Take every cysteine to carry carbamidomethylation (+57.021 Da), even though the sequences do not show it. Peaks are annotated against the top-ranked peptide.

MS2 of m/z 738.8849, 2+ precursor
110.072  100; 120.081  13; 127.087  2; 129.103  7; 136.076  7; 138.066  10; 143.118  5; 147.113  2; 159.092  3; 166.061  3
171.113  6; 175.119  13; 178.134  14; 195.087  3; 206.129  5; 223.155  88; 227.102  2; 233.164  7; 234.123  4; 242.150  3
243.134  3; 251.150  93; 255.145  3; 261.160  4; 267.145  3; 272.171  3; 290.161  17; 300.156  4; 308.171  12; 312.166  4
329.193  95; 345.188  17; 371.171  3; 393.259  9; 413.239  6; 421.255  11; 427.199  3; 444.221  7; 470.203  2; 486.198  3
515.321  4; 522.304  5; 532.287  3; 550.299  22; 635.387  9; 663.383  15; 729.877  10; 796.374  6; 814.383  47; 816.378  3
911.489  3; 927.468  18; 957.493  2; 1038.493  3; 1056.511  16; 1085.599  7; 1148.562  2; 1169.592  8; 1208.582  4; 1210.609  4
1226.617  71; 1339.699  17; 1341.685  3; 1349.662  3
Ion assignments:
175.119	y1
272.171	y2
329.193	y3
444.221	y4
814.383	y7
927.468	y8
1056.511	y9
1169.592	y10
1226.617	y11
1339.699	y12
251.150	b2
308.171	b3
421.255	b4
550.299	b5
663.383	b6
1148.562	b10
255.145	y2-NH3
312.166	y3-NH3
796.374	y7-H2O
1038.493	y9-H2O
290.161	b3-H2O
532.287	b5-H2O
223.155	a2
393.259	a4
522.304	a5
635.387	a6
729.877	p-H2O^2
143.118	int(LG-CO)
171.113	int(LG)
243.134	int(LE)
300.156	int(GLE)
371.171	int(PAW(ox))
413.239	int(LGLE)
486.198	int(PAW(ox)D)
110.072	imm H
159.092	imm W
Ranked matches:
1) HLGLEIPAW(ox)DGPR, low, 60%
2) HLGLEIP(ox)AWDGPR, very low, 10%
3) anything else, very low, 30%
Precursor neutral mass: 1475.755 Da

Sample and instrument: Source species: Homo sapiens. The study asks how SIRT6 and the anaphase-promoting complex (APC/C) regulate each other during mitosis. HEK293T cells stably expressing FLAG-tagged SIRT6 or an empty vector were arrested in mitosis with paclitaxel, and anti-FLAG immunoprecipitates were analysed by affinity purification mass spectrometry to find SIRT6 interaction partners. Proteolytic enzyme: trypsin. The measurements used Q Exactive HF as the mass spectrometer and HCD for fragmentation.